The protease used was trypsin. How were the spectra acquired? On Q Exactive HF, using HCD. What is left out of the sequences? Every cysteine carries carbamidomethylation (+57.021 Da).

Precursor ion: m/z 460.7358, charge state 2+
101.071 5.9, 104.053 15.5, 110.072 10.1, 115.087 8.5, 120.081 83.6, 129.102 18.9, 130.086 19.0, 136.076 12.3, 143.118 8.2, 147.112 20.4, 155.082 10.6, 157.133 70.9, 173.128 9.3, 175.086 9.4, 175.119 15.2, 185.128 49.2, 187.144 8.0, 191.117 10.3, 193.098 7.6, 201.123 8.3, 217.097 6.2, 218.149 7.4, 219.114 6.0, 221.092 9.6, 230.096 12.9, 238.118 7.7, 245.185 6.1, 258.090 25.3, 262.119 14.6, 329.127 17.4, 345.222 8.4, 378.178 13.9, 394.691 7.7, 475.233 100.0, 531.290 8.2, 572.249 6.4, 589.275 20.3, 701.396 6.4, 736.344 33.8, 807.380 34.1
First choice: IAFNPCAK [very high, 99%]
Mods: only the fixed ones
Elemental formula: C41H65N11O11S
Calculated mass: 919.4586 Da
Precursor error: -1.7 ppm
Matched intensity: 77%
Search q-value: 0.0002
Peak labels: imm. F (120.08), y1-18 (129.10), y1-17 (130.09), y1 (147.11), a2 (157.13), b2 (185.13), int(AF-28) (191.12), y2-17 (201.12), y2 (218.15), int(AF) (219.11), int(PC-28) (230.10), y4^2+ (238.12), int(PC) (258.09), int(FN) (262.12), int(PCA) (329.13), y3 (378.18), y4 (475.23), y5-17 (572.25), y5 (589.28), y6 (736.34), y7 (807.38)